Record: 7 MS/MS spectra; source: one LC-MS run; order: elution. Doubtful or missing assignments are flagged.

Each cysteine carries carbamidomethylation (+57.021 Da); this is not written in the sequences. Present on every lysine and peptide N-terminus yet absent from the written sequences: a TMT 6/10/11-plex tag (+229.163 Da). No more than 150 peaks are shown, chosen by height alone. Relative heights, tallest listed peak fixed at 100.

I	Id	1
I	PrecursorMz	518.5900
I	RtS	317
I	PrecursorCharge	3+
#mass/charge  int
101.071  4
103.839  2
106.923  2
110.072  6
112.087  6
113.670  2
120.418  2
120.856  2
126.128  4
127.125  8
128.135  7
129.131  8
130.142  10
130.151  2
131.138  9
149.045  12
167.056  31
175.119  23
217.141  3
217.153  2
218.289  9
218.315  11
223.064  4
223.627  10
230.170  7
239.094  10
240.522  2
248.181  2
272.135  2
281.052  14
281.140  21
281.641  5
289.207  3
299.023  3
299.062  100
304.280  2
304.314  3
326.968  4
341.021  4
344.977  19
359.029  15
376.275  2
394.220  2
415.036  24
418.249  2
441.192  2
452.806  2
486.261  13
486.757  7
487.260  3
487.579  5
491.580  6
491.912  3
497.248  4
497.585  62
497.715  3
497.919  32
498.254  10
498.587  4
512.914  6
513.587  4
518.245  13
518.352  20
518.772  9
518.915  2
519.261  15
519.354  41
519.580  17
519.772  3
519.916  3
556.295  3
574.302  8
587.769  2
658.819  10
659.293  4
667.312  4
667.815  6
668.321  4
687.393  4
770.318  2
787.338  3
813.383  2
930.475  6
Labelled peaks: none made
Best match: no confident match
Observed mass: 1552.748 Da

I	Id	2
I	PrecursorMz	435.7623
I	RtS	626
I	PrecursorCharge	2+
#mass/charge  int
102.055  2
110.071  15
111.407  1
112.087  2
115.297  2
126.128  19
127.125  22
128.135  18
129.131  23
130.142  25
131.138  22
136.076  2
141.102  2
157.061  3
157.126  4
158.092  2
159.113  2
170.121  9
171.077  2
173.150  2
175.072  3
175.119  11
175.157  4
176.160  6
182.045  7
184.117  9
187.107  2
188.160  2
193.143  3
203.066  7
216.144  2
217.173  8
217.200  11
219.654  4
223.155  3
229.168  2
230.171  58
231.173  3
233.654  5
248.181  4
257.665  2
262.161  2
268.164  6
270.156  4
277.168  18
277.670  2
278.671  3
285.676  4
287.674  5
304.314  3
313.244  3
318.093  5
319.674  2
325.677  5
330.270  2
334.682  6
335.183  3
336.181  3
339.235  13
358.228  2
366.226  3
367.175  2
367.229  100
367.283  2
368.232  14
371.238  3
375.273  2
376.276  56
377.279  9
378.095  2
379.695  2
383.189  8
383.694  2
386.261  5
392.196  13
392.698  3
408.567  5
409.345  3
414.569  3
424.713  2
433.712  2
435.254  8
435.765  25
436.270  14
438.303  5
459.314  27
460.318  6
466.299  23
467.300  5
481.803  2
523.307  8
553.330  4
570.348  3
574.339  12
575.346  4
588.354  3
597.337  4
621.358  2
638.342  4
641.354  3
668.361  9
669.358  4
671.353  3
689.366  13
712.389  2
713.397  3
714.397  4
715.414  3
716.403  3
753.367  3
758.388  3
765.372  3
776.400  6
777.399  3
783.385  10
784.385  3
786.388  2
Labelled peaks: none made
Best match: none found
Observed mass: 869.510 Da
Seems to contain ions of: HVSDDM(+15.99)K (3+), giving y1 376.276, b2 466.299, y2 523.307, b3 553.330, y3 638.342, b4 668.361, y4 753.367, b5 783.385

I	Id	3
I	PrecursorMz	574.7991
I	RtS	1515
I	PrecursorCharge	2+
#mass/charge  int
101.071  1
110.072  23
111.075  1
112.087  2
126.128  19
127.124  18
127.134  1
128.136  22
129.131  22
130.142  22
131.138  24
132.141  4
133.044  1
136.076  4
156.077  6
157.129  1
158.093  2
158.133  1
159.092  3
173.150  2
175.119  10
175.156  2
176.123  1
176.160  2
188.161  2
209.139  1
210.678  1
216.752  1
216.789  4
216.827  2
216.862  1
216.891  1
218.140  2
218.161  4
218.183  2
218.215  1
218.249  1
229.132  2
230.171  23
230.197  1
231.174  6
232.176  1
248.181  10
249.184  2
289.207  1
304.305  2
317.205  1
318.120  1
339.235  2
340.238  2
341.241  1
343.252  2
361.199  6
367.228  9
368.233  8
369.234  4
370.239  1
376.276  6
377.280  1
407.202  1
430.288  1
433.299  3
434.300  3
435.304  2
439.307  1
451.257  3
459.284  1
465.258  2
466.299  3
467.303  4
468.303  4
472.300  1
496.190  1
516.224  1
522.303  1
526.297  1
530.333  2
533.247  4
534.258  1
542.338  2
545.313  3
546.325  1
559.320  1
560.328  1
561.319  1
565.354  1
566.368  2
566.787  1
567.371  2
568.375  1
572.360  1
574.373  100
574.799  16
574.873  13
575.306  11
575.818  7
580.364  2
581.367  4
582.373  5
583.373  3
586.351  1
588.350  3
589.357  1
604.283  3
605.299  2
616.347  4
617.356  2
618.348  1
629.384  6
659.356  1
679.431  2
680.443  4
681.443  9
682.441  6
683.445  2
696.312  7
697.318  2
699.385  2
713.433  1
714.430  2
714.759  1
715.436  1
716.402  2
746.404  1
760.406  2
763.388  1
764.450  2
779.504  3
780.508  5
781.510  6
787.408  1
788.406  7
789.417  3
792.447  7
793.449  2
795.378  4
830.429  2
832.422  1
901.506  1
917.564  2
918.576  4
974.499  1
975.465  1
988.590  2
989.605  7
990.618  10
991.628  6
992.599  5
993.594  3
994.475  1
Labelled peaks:
  175.119 y1 +R
  361.199 y2 +W
  604.283 y4 +NE
  317.205 b1 +S
  430.288 b2 +I
  545.313 b3 +D
  659.356 b4 +N
  788.406 b5 +E
  158.093 y1-NH3
  289.207 a1
  760.406 a5
  574.799 precursor++
  112.087 immonium R-NH3
  159.092 immonium W
  230.171 intact tag
  126.128 reporter
  127.124 reporter
  127.134 reporter
  128.136 reporter
  129.131 reporter
  130.142 reporter
  131.138 reporter
  132.141 reporter M+1
  176.123 y1 M+1
  231.174 intact tag M+1
  232.176 intact tag M+2
  575.306 precursor++ M+1
  789.417 b5 M+1
Best match: SIDNEWR (prob. 80%)
Observed mass: 1147.584 Da
Probably co-isolated: QTLGYHVYPTCR (3+), giving b3 572.360, b4 629.384, y5 696.312, b5 792.447, y6 795.378

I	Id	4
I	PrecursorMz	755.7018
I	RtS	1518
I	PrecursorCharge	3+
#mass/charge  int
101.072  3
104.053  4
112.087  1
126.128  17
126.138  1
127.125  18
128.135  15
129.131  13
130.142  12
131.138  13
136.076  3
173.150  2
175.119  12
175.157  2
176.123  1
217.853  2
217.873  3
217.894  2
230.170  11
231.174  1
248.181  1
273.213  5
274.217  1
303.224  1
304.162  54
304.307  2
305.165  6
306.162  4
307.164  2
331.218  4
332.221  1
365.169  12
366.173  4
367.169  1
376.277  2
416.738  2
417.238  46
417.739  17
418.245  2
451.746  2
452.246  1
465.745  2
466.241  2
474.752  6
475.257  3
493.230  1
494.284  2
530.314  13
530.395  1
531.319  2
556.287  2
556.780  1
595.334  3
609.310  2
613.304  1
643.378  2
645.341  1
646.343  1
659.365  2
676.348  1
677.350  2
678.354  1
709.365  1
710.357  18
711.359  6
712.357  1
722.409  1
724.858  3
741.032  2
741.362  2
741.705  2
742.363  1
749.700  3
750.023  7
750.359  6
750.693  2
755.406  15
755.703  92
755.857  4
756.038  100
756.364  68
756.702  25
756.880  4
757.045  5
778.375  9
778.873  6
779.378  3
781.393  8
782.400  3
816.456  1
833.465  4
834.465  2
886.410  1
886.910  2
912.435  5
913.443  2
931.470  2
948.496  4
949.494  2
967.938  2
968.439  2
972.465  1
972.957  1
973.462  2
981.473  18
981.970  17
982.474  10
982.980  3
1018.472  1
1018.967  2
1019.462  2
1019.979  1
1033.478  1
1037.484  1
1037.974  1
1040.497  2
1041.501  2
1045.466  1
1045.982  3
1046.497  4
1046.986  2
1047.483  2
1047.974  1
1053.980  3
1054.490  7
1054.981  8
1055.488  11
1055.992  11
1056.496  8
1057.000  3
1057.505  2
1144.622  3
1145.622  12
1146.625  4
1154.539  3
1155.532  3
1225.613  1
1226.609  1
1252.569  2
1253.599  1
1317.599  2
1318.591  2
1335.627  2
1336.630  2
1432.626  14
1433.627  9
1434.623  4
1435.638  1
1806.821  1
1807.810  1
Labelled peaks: none made
Best match: unassigned
Observed mass: 2264.084 Da

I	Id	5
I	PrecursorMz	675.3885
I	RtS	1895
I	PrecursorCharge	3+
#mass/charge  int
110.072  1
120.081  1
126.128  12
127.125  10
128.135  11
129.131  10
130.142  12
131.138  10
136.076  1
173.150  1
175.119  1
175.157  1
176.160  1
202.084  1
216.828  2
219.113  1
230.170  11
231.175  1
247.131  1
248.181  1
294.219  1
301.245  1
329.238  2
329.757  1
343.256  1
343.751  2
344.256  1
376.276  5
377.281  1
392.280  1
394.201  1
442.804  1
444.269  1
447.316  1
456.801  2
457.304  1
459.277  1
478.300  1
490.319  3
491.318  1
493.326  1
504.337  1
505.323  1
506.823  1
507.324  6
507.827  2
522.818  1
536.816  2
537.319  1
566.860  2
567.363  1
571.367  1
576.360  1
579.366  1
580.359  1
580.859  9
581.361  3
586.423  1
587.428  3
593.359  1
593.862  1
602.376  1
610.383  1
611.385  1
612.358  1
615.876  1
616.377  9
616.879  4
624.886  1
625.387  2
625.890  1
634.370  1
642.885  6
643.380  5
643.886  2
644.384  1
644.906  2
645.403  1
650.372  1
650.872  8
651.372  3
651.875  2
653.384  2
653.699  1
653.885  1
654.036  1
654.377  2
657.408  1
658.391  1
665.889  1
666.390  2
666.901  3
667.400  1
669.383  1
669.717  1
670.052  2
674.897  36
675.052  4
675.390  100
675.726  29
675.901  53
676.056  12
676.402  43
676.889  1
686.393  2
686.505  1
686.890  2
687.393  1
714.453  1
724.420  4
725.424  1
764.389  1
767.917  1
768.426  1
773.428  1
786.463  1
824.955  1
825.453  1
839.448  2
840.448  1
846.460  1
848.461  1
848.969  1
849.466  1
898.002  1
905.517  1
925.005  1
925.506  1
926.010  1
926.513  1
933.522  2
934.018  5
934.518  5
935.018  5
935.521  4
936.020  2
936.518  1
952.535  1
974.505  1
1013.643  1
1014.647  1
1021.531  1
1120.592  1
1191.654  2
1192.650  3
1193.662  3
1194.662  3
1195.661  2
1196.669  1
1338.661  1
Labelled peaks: none made
Best match: unidentified
Observed mass: 2023.144 Da

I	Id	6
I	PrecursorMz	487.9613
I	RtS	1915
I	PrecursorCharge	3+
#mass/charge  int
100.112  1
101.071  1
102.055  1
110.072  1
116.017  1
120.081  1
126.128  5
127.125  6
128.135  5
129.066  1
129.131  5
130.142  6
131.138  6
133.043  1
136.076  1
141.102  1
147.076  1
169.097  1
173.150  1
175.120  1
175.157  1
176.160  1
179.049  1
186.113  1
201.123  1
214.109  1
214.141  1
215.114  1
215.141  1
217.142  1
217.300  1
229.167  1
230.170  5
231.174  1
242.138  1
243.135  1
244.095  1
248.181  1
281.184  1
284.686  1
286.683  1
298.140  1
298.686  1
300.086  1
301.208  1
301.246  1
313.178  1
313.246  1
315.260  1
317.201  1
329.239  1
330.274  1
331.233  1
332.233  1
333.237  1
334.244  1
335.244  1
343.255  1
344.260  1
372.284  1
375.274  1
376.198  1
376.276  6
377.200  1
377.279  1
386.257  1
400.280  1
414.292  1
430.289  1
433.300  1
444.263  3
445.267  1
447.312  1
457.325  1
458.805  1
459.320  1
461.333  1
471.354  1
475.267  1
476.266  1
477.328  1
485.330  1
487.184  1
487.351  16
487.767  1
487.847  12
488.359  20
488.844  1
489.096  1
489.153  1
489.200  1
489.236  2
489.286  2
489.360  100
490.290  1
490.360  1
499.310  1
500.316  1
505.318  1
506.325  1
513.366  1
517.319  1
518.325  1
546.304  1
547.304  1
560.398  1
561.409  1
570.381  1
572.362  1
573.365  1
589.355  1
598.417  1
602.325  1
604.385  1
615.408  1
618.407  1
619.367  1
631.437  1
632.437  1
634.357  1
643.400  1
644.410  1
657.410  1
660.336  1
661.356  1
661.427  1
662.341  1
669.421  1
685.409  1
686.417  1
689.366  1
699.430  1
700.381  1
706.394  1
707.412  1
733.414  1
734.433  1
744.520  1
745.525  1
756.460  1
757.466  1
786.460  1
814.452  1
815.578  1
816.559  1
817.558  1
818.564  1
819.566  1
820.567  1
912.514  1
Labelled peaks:
  376.276 y1 +K
  505.318 y2 +E
  619.367 y3 +N
  706.394 y4 +S
  572.362 b3 +TLQ
  643.400 b4 +A
  689.366 y4-NH3
  615.408 a4
  101.071 immonium Q
  102.055 immonium E
  230.170 intact tag
  126.128 reporter
  127.125 reporter
  128.135 reporter
  129.131 reporter
  130.142 reporter
  131.138 reporter
  231.174 intact tag M+1
  377.279 y1 M+1
  506.325 y2 M+1
  573.365 b3 M+1
Best match: TLQALSNEK (prob. 85%)
Mass error: +1.1 ppm; Organism: Rattus norvegicus; Observed mass: 1460.862 Da; Stretches of unproven order: T1-Q3

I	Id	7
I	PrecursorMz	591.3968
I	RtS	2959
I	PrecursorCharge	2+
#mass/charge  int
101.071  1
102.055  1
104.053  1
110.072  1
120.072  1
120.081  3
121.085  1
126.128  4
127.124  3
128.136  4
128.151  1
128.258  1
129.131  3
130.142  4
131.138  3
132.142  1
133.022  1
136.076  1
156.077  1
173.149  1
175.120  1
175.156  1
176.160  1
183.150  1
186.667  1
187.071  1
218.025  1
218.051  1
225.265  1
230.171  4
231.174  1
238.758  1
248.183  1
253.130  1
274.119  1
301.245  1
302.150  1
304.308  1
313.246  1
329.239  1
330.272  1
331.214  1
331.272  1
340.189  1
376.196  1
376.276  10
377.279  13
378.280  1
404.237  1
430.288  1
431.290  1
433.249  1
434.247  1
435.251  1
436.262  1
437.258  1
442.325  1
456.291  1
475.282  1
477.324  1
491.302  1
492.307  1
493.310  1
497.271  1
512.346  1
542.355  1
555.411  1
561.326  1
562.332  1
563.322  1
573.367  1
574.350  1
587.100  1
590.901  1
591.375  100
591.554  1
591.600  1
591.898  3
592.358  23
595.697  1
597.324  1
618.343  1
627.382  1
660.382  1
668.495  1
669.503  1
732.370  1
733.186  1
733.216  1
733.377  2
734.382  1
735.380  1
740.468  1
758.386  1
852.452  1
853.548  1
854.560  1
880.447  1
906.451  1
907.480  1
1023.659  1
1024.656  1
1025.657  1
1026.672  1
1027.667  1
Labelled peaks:
  175.120 y1 +R
  627.382 y5
  740.468 y6 +L
  853.548 y7 +L
  329.239 b1 +V
  442.325 b2 +L
  555.411 b3 +L
  668.495 b4 +L
  497.271 y4-NH3
  301.245 a1
  102.055 immonium E
  230.171 intact tag
  126.128 reporter
  127.124 reporter
  128.136 reporter
  129.131 reporter
  130.142 reporter
  131.138 reporter
  132.142 reporter M+1
  231.174 intact tag M+1
  669.503 b4 M+1
Best match: VLLLPLER (prob. 70%)
Observed mass: 1180.779 Da

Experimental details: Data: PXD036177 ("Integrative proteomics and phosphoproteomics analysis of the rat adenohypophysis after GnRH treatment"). The sample analysed here came from Rattus norvegicus. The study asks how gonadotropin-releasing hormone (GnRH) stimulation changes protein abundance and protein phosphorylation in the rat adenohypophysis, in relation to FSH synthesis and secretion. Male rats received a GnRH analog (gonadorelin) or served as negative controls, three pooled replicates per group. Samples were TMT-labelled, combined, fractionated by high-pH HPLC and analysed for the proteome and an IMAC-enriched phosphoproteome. Sample conditions: material: adenohypophysis; multiplexed conditions: negative control and GnRH (gonadorelin) treated. The protease used was trypsin. Tandem mass spectra were obtained on Q Exactive HF by means of HCD fragmentation.